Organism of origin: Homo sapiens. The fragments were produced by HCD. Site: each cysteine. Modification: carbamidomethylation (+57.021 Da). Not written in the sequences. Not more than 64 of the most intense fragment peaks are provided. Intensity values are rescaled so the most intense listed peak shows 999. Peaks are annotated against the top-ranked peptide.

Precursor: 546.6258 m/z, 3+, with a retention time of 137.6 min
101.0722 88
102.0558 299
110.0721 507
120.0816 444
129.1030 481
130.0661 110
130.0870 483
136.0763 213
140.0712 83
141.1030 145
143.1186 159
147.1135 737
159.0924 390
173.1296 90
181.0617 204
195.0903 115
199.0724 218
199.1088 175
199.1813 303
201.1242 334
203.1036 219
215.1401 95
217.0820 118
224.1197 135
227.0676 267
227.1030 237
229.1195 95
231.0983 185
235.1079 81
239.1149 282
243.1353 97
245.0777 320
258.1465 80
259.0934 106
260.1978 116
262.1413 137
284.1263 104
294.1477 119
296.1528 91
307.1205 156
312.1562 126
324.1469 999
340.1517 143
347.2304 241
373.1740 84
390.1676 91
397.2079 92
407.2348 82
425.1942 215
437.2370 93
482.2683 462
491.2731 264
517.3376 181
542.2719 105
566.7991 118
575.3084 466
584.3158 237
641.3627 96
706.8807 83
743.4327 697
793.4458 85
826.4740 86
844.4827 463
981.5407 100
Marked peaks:
147.11 y1
260.20 y2
347.23 y3
517.34 y5
743.43 y7
844.48 y8
981.54 y9
491.27 y9++
584.32 y10++
245.08 b2
129.10 y1-H2O
130.09 y1-NH3
826.47 y8-H2O
482.27 y9-H2O++
575.31 y10-H2O++
227.07 b2-H2O
340.15 b3-H2O
102.06 a1
217.08 a2
173.13 IS-CO internal
199.11 TP internal
201.12 IS internal
227.10 PE internal
229.12 DL internal
239.11 HT internal
258.15 GIS internal
284.13 PEG internal
296.15 WH-CO internal
324.15 WH internal
397.21 PEGI internal
425.19 WHT internal
110.07 H immonium
159.09 W immonium
Match: EDLIWHTPEGISIK
ID confidence: 99%
Calculated mass: 1636.8461 Da | Precursor error: +5.8 ppm | Bond coverage: 9 of 13 | Observed mass: 1636.856 Da | Order not shown by the fragments: E1-D2, P8-E9, G10-I11